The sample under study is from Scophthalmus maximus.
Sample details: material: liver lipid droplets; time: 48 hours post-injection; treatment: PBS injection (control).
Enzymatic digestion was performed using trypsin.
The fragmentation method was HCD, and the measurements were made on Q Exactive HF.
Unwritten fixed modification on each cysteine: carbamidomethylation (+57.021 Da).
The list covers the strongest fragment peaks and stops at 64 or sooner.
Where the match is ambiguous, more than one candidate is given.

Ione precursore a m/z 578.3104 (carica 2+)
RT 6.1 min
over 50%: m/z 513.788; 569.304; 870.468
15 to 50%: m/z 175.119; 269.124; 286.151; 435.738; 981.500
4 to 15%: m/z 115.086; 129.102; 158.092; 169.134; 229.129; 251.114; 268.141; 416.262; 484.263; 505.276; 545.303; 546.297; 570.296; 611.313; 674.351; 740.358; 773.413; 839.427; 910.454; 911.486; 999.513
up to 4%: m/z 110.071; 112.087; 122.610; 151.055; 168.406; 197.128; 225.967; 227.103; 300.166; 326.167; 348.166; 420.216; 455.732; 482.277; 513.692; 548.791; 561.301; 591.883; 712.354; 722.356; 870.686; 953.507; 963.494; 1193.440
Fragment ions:
ion	m/z
y8	870.468
y9^2	513.788
precursor-18^2	569.304
b2-17	269.124
b2	286.151
y1	175.119
y8^2	435.738
b9	981.500
b6	740.358
y4	416.262
b7	839.427
y6	674.351
b8	910.454
y2-17	229.129
y5	545.303
y1-17	158.092
b5	611.313
y9-17^2	505.276
internal PV-28	169.134
y7	773.413
b2-18	268.141
a9	953.507
y3-17	300.166
b7^2	420.216
b8^2	455.732
internal PV	197.128
b9-18	963.494
imm(R-17)	112.087
b4	482.277
Best candidate: ERPVEEVAAR [99%]
PTMs: none
Formula: C48H82N16O17
Error: +1.6 ppm
Matched intensity: 87%
Backbone bonds with an ion: 9 of 9
Measured neutral mass: 1154.606 Da
Order not fixed by the main ion series: none